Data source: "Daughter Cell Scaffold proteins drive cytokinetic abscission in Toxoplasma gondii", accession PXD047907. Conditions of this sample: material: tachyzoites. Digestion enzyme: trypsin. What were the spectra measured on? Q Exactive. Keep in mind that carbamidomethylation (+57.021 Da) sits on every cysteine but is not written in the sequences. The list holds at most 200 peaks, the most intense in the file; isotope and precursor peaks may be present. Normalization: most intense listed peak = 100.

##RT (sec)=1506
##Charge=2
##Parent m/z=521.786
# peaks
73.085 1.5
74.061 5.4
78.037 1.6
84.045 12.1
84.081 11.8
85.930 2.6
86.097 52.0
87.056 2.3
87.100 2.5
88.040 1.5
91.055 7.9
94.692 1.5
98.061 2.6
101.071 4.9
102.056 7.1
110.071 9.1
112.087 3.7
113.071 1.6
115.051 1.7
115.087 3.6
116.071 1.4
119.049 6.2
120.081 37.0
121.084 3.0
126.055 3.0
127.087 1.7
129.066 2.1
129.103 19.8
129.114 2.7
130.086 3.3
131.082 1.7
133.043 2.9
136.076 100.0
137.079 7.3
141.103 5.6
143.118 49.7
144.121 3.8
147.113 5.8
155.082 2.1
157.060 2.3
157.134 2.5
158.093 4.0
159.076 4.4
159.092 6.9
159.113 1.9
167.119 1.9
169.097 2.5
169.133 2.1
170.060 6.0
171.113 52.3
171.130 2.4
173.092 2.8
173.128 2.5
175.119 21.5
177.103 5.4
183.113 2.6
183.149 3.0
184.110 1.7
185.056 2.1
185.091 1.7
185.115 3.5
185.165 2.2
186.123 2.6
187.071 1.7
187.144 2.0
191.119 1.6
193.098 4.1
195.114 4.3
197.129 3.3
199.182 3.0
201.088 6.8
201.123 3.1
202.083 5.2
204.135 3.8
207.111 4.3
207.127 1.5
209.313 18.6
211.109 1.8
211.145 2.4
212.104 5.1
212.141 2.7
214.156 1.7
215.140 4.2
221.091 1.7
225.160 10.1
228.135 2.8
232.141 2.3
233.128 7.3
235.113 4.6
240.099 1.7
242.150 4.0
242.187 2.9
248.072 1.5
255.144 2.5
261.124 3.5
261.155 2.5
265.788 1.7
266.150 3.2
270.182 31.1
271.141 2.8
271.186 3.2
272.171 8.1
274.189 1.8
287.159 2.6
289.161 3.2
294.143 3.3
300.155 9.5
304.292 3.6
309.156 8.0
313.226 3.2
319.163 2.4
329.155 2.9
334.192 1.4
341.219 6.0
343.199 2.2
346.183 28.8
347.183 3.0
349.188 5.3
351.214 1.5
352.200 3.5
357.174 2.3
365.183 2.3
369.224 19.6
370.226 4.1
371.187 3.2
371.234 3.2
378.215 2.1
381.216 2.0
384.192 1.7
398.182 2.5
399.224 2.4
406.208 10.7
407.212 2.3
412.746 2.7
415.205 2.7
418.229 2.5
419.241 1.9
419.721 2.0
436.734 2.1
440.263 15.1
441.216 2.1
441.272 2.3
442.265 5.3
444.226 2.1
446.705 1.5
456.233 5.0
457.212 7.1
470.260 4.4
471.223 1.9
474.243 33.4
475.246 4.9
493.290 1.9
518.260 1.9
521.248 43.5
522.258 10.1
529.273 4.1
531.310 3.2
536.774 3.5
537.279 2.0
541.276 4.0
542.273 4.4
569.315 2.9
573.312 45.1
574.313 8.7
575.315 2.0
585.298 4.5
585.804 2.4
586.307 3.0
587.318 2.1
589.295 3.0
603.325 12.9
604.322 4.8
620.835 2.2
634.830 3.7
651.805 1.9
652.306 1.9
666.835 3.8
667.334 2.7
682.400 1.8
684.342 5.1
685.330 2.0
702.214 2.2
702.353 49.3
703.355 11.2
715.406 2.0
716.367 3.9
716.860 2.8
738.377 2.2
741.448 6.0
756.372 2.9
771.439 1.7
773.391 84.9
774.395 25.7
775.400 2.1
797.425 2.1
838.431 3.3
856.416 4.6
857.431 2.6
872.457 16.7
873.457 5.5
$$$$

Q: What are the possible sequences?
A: GLVAEVQGGGR
ID confidence: 99%
Could also be: none found

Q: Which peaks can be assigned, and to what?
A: {"175.119": "y1", "232.141": "y2", "289.161": "y3", "346.183": "y4", "474.243": "y5", "573.312": "y6", "287.159": "y6 2+", "702.353": "y7", "773.391": "y8", "872.457": "y9", "436.734": "y9 2+", "171.113": "b2", "270.182": "b3", "341.219": "b4", "470.260": "b5", "158.093": "y1-NH3", "329.155": "y4-NH3", "457.212": "y5-NH3", "684.342": "y7-H2O", "685.330": "y7-NH3", "143.118": "a2", "242.187": "a3", "313.226": "a4", "442.265": "a5", "87.056": "internal GG-CO", "115.051": "internal GG", "173.092": "internal AE-CO", "201.088": "internal AE", "228.135": "internal VQ", "300.155": "internal VAE", "357.174": "internal EVQ", "399.224": "internal VAEV", "84.045": "imm. E-H2O", "86.097": "imm. L/I", "101.071": "imm. Q", "102.056": "imm. E", "112.087": "imm. R-NH3", "129.114": "imm. R", "87.100": "imm. L/I isotope", "144.121": "a2 isotope", "271.186": "b3 isotope", "475.246": "y5 isotope", "574.313": "y6 isotope", "575.315": "y6 2nd isotope", "703.355": "y7 isotope", "774.395": "y8 isotope", "775.400": "y8 2nd isotope", "873.457": "y9 isotope"}

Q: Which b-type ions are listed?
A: b2, b3, b4 and b5.

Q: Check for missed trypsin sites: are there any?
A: None present.